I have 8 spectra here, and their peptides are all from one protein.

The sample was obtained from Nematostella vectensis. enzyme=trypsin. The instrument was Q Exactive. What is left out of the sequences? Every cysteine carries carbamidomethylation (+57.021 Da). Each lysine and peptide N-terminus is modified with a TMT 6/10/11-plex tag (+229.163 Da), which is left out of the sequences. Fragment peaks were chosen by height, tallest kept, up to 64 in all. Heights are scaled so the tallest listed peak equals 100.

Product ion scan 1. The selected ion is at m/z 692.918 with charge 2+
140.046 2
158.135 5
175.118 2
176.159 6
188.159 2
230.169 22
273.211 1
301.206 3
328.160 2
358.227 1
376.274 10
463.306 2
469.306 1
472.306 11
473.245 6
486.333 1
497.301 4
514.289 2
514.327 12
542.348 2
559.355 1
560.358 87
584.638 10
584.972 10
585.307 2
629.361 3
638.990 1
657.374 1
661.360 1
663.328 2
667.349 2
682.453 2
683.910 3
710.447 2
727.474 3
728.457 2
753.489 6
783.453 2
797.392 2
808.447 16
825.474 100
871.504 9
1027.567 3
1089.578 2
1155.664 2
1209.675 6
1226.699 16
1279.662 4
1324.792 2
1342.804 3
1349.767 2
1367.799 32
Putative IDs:
#1 AGRPVDPSK [0.99]
What each peak is: 230.169 = cleaved tag | 273.211 = a1 | 301.206 = b1 | 358.227 = b2 | 376.274 = y1 | 463.306 = y2 | 486.333 = a3 | 497.301 = b3-NH3 | 514.327 = b3 | 542.348 = y3-H2O | 560.358 = y3 | 657.374 = y4-H2O | 682.453 = a5 | 683.910 = prec-H2O²⁺ | 710.447 = b5 | 808.447 = b6-NH3 | 825.474 = b6 | 871.504 = y6

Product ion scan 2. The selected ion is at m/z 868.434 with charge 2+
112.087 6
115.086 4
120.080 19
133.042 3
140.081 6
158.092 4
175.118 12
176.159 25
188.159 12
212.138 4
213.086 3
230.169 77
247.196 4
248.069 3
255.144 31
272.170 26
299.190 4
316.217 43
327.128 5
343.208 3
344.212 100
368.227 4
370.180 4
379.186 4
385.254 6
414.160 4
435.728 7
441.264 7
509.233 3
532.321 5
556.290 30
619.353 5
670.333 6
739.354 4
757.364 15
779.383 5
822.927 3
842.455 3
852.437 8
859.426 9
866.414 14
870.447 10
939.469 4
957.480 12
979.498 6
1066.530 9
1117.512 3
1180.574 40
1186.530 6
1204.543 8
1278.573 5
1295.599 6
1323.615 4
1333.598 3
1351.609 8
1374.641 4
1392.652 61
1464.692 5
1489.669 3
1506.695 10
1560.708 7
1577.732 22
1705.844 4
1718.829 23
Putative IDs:
#1 NPDNSISCSFLPR [0.99]
What each peak is: 112.087 = imm(R-NH3) | 120.080 = imm(F) | 133.042 = imm(C(cam)) | 158.092 = y1-NH3 | 175.118 = y1 | 213.086 = internal PD | 230.169 = cleaved tag | 248.069 = internal SC | 255.144 = y2-NH3 | 272.170 = y2 | 316.217 = a1 | 327.128 = internal PDN | 344.212 = b1 | 368.227 = y3-NH3 | 385.254 = y3 | 414.160 = internal PDNS | 441.264 = b2 | 532.321 = y4 | 556.290 = b3 | 619.353 = y5 | 670.333 = b4 | 739.354 = b5-H2O | 757.364 = b5 | 779.383 = y6 | 842.455 = a6 | 852.437 = b6-H2O | 859.426 = prec-H2O²⁺ | 866.414 = y7 | 870.447 = b6 | 939.469 = b7-H2O | 957.480 = b7 | 979.498 = y8 | 1066.530 = y9 | 1117.512 = b8 | 1180.574 = y10 | 1186.530 = b9-H2O | 1204.543 = b9 | 1278.573 = y11-NH3 | 1295.599 = y11 | 1323.615 = a10 | 1333.598 = b10-H2O | 1351.609 = b10 | 1374.641 = y12-H2O | 1392.652 = y12 | 1464.692 = b11

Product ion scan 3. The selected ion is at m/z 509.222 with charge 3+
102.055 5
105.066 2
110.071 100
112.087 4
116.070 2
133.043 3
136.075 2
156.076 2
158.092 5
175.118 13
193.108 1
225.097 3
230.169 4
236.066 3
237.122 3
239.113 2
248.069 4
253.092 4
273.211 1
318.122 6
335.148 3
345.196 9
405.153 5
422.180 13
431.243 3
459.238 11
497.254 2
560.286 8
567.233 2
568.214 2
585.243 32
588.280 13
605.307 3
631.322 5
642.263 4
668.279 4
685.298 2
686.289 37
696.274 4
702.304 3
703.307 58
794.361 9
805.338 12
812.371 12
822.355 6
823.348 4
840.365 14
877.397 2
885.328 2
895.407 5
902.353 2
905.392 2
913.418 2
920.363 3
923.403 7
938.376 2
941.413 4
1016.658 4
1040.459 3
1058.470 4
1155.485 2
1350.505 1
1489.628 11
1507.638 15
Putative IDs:
#1 DNEDHTYSCR [0.99]
What each peak is: 102.055 = imm(E) | 110.071 = imm(H) | 112.087 = imm(R-NH3) | 133.043 = imm(C(cam)) | 136.075 = imm(Y) | 158.092 = y1-NH3 | 175.118 = y1 | 225.097 = internal DH-CO | 230.169 = cleaved tag | 239.113 = internal HT | 248.069 = internal SC | 253.092 = internal DH | 318.122 = y2-NH3 | 335.148 = y2 | 345.196 = b1 | 405.153 = y3-NH3 | 422.180 = y3 | 431.243 = a2 | 459.238 = b2 | 560.286 = a3 | 567.233 = y4-H2O | 568.214 = y4-NH3 | 585.243 = y4 | 588.280 = b3 | 668.279 = y5-H2O | 685.298 = b4-H2O | 686.289 = y5 | 703.307 = b4 | 805.338 = y6-H2O | 812.371 = a5 | 822.355 = b5-H2O | 823.348 = y6 | 840.365 = b5 | 913.418 = a6 | 920.363 = y7-H2O | 923.403 = b6-H2O | 938.376 = y7 | 941.413 = b6

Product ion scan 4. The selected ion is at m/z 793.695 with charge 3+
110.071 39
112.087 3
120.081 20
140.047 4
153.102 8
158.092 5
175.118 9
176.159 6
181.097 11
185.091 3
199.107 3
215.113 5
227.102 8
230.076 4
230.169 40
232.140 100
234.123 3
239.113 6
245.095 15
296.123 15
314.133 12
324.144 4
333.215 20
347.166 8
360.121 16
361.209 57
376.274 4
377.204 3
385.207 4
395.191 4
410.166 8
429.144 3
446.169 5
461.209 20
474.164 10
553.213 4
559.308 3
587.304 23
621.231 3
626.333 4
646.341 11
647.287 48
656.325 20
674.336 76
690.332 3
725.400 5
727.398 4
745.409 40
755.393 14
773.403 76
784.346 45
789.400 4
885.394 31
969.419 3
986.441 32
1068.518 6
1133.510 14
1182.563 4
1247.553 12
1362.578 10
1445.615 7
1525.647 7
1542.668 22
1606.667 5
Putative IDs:
#1 MPESVPM[+15.9949]DNFTTHWNDGR [0.99]
What each peak is: 110.071 = imm(H) | 112.087 = imm(R-NH3) | 120.081 = imm(F) | 158.092 = y1-NH3 | 175.118 = y1 | 199.107 = internal PE-CO | 215.113 = y2-NH3 | 227.102 = internal PE | 230.076 = internal DN | 230.169 = cleaved tag | 232.140 = y2 | 239.113 = internal TH | 245.095 = internal PM[+15.9949] | 296.123 = internal PES-H2O | 314.133 = internal PES | 324.144 = y5²⁺ | 333.215 = a1 | 347.166 = y3 | 360.121 = internal PM[+15.9949]D | 361.209 = b1 | 461.209 = y4 | 474.164 = internal PM[+15.9949]DN | 553.213 = internal HWND | 559.308 = a3 | 587.304 = b3 | 621.231 = internal PM[+15.9949]DNF | 646.341 = a4 | 647.287 = y5 | 656.325 = b4-H2O | 674.336 = b4 | 745.409 = a5 | 755.393 = b5-H2O | 773.403 = b5 | 784.346 = y6 | 885.394 = y7 | 969.419 = y8-NH3 | 986.441 = y8 | 1068.518 = b8-CH4SO | 1133.510 = y9 | 1182.563 = b9-CH4SO | 1247.553 = y10 | 1362.578 = y11 | 1445.615 = y12-CH4SO | 1542.668 = y13-CH4SO | 1606.667 = y13

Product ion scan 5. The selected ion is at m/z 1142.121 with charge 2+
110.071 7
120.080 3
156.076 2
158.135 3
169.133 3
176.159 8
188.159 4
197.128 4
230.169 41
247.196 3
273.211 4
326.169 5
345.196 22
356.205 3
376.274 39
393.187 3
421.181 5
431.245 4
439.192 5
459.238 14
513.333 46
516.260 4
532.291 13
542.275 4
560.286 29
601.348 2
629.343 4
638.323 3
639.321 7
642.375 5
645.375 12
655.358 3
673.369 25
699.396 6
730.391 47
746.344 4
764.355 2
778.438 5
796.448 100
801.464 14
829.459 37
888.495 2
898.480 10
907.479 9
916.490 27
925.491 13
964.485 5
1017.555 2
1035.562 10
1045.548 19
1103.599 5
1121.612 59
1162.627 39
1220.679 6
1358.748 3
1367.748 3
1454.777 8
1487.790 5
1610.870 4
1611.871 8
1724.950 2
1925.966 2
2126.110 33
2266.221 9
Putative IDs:
#1 DNTLGVSFVPVEPGEHK [0.99]
What each peak is: 110.071 = imm(H) | 120.080 = imm(F) | 169.133 = internal VP-CO | 197.128 = internal VP | 230.169 = cleaved tag | 326.169 = internal PVE | 345.196 = b1 | 376.274 = y1 | 421.181 = internal PGEH | 431.245 = a2 | 459.238 = b2 | 513.333 = y2 | 532.291 = a3 | 542.275 = b3-H2O | 560.286 = b3 | 642.375 = y3 | 645.375 = a4 | 655.358 = b4-H2O | 673.369 = b4 | 699.396 = y4 | 730.391 = b5 | 778.438 = y5-H2O | 796.448 = y5 | 801.464 = a6 | 829.459 = b6 | 888.495 = a7 | 898.480 = b7-H2O | 907.479 = y6-H2O | 916.490 = b7 | 925.491 = y6 | 1045.548 = b8-H2O | 1103.599 = y8-H2O | 1121.612 = y8 | 1162.627 = b9 | 1220.679 = y9 | 1358.748 = b11 | 1367.748 = y10 | 1454.777 = y11 | 1487.790 = b12 | 1610.870 = y13

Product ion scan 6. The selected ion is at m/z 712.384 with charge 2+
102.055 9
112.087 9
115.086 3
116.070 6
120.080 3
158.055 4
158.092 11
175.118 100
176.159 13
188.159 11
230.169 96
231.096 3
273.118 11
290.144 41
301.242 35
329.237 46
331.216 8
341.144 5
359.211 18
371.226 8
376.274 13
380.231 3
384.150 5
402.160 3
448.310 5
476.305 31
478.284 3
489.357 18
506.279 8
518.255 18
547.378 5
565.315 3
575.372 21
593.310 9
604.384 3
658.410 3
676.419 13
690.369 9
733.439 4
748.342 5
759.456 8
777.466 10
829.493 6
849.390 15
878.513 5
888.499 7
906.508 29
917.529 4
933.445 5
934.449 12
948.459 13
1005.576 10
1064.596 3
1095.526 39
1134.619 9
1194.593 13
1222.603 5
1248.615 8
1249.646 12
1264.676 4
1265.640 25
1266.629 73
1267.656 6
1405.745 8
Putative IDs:
#1 VFVTTEVEDR [0.99]
What each peak is: 102.055 = imm(E) | 112.087 = imm(R-NH3) | 120.080 = imm(F) | 158.092 = y1-NH3 | 175.118 = y1 | 230.169 = cleaved tag | 231.096 = internal TE | 273.118 = y2-NH3 | 290.144 = y2 | 301.242 = a1 | 329.237 = b1 | 402.160 = y3-NH3 | 448.310 = a2 | 476.305 = b2 | 518.255 = y4 | 547.378 = a3 | 575.372 = b3 | 658.410 = b4-H2O | 676.419 = b4 | 748.342 = y6 | 759.456 = b5-H2O | 777.466 = b5 | 849.390 = y7 | 878.513 = a6 | 888.499 = b6-H2O | 906.508 = b6 | 948.459 = y8 | 1005.576 = b7 | 1095.526 = y9 | 1134.619 = b8 | 1249.646 = b9

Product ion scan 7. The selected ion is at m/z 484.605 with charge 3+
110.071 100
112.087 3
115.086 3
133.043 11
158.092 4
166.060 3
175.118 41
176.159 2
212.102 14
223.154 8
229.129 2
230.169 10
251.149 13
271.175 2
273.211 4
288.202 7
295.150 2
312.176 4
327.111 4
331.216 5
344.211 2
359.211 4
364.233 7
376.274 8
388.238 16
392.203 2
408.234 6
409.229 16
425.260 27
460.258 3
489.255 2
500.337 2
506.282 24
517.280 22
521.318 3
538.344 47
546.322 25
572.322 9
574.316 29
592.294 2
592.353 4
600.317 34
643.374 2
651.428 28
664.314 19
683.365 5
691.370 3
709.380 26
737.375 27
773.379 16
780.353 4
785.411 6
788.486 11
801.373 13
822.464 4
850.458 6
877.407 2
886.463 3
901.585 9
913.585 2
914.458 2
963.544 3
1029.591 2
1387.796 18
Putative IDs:
#1 ETGM[+15.9949]HLIHIR [0.99]
What each peak is: 110.071 = imm(H) | 112.087 = imm(R-NH3) | 158.092 = y1-NH3 | 175.118 = y1 | 223.154 = internal HL-CO | 230.169 = cleaved tag | 251.149 = internal HL | 271.175 = y2-NH3 | 288.202 = y2 | 331.216 = a1 | 359.211 = b1 | 364.233 = internal HLI | 408.234 = y3-NH3 | 425.260 = y3 | 460.258 = b2 | 517.280 = b3 | 521.318 = y4-NH3 | 538.344 = y4 | 600.317 = b4-CH4SO | 651.428 = y5 | 664.314 = b4 | 737.375 = b5-CH4SO | 773.379 = a5 | 788.486 = y6 | 801.373 = b5 | 850.458 = b6-CH4SO | 886.463 = a6 | 914.458 = b6 | 963.544 = b7-CH4SO | 1029.591 = y9-CH4SO

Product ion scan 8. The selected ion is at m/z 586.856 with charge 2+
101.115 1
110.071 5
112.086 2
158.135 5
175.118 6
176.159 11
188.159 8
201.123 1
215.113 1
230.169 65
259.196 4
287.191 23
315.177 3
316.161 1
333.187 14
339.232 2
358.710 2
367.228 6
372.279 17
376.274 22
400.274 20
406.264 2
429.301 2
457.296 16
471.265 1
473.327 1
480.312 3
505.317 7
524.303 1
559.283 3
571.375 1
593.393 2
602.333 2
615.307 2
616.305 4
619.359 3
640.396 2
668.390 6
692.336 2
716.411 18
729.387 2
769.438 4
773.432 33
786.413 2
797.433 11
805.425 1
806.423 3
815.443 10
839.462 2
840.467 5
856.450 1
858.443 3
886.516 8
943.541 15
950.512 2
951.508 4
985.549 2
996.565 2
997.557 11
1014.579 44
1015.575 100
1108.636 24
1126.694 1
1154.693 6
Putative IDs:
#1 GLGPNEK [0.99]
What each peak is: 230.169 = cleaved tag | 259.196 = a1 | 287.191 = b1 | 358.710 = y4²⁺ | 372.279 = a2 | 376.274 = y1 | 400.274 = b2 | 429.301 = a3 | 457.296 = b3 | 505.317 = y2 | 602.333 = y3-NH3 | 619.359 = y3 | 640.396 = a5 | 668.390 = b5 | 716.411 = y4 | 769.438 = a6 | 773.432 = y5 | 797.433 = b6 | 886.516 = y6

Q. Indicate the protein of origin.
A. Calponin-homology (CH) domain-containing protein (NEMVEDRAFT_v1g239614, A7RNL3).